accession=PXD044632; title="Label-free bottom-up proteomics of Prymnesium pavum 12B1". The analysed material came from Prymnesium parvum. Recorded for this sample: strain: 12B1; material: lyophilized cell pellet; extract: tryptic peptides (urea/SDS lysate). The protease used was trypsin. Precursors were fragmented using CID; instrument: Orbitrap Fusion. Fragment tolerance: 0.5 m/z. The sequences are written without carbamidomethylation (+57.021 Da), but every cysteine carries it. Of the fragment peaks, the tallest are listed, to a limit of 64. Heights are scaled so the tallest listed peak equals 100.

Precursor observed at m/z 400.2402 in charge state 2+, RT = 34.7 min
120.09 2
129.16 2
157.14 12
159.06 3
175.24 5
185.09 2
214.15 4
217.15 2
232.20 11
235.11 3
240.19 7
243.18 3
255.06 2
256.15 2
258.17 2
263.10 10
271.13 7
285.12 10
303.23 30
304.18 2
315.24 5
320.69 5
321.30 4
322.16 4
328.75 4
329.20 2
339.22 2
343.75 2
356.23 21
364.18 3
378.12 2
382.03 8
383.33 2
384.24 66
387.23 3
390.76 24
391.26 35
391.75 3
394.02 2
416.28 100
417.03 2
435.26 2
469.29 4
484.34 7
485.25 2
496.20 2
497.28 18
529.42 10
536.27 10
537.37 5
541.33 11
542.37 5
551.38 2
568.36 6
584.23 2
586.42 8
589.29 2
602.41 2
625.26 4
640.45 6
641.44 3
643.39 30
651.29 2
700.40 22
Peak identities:
mz,ion
175.24,y1 +R
232.20,y2 +G
303.23,y3 +A
416.28,y4 +I
529.42,y5 +I
586.42,y6 +G
643.39,y7 +G
700.40,y8 +G
157.14,b2 +VG
271.13,b4 +GG
384.24,b5 +I
497.28,b6 +I
568.36,b7 +A
285.12,y3-H2O
129.16,a2
243.18,a4
356.23,a5
469.29,a6
391.26,prec-H2O++
Candidate peptides:
1) VGGGIIAGR - 99%
Modifications: none
Formula: C34H62N12O10
Explained intensity: 68%
Cleavages seen: 8 of 8
Measured neutral mass: 798.466 Da
Stretches of unproven order: none